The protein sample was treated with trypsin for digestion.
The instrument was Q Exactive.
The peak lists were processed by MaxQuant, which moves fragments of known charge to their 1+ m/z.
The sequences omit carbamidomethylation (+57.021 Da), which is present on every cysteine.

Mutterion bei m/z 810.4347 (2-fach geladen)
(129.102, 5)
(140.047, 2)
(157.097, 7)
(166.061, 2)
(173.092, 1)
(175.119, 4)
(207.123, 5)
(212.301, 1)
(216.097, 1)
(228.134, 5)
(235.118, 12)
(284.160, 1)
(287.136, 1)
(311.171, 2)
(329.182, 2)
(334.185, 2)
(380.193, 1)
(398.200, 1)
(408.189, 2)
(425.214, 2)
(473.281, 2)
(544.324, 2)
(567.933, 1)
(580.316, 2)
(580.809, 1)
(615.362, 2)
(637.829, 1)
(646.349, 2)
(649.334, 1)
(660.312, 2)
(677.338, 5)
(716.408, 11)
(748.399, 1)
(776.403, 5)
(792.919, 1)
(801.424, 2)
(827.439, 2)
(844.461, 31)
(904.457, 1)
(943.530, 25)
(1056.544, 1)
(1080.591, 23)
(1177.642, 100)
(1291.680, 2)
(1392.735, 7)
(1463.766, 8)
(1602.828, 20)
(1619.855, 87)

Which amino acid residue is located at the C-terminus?
The residue is arginine (R).

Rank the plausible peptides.
GVATNPHVQTAAAAGVR [almost certain, 99%]

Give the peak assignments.
129.10: a2; 157.10: b2; 173.09: int AT; 175.12: y1; 207.12: int PH-CO; 216.10: int TN; 228.13: b3; 235.12: int PH; 287.14: int ATN; 311.17: b4-H2O; 329.18: b4; 334.19: int PHV; 380.19: b8-NH3^2+; 425.21: b5-H2O; 473.28: y5; 544.32: y6; 580.32: y12-H2O^2+; 580.81: y12-NH3^2+; 615.36: y7; 637.83: y13-NH3^2+; 646.35: y13^2+; 660.31: b7-NH3; 677.34: b7; 716.41: y8; 776.40: b8; 801.42: precursor-H2O^2+; 827.44: y9-NH3; 844.46: y9; 904.46: b9; 943.53: y10; 1080.59: y11; 1177.64: y12; 1291.68: y13; 1392.74: y14; 1463.77: y15; 1619.86: precursor

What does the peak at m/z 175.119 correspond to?
The peak at m/z 175.119 is y1: the last residue (R), charge 1+.

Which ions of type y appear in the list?
y1, y5, y6, y7, y8, y9, y10, y11, y12, y13, y14 and y15.

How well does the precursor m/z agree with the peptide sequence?
Referenced to the computed m/z of 810.4343, the error is +0.6 ppm.